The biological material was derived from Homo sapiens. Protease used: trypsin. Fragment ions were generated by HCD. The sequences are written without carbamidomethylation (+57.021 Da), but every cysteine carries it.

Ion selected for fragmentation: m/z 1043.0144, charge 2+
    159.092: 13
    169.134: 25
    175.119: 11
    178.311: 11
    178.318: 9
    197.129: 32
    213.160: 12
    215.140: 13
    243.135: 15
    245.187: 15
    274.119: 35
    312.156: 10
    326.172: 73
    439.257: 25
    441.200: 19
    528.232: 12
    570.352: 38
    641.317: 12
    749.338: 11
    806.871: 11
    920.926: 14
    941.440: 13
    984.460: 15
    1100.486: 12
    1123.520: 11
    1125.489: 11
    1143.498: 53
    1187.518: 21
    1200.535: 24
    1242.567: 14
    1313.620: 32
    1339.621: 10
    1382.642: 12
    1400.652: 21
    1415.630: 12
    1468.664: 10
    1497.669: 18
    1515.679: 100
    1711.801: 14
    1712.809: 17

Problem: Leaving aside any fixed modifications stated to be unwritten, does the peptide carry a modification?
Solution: Nope.

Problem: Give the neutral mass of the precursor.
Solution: 2084.014 Da, i.e. (m/z − 1.00728) × 2.

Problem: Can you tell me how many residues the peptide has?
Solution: The peptide has 18 residues.

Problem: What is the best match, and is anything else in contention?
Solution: SWVPHTFESELSDPVELL
Certainty: secure

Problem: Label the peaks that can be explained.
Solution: 245.187 (y2); 570.352 (y5); 274.119 (b2); 984.460 (b8); 1200.535 (b10); 1313.620 (b11); 1400.652 (b12); 1515.679 (b13); 806.871 (b14++); 1711.801 (b15); 920.926 (b16++); 1382.642 (b12-H2O); 1497.669 (b13-H2O); 749.338 (b13-H2O++); 169.134 (internal VP-CO); 197.129 (internal VP); 215.140 (internal EL-CO); 243.135 (internal EL); 312.156 (internal DPV); 326.172 (internal PVE); 439.257 (internal PVEL); 441.200 (internal DPVE); 159.092 (imm. W); 1712.809 (b15 M+1)

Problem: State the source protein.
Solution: Alpha-1B-glycoprotein (A1BG, P04217), residues 474 to 491.

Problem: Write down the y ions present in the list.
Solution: y2 and y5.

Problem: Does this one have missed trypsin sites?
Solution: Count: 0.